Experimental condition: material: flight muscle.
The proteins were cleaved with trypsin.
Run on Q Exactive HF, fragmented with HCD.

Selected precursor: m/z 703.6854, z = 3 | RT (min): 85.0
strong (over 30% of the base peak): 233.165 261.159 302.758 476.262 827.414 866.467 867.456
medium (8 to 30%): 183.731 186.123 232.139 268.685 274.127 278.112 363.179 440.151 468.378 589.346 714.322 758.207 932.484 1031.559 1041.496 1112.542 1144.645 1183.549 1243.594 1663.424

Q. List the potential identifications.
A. KPTEEELVDAMYNLLMGR (secure)

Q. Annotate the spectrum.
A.
| m/z | ion |
|---|---|
| 232.139 | y2 |
| 278.112 | YN internal |
| 363.179 | y3 |
| 476.262 | y4 |
| 589.346 | y5 |
| 714.322 | b6 |
| 827.414 | b7 |
| 866.467 | y7 |
| 1041.496 | b9 |
| 1112.542 | b10 |
| 1183.549 | y10 |
| 1243.594 | b11 |

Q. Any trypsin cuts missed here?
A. No missed sites.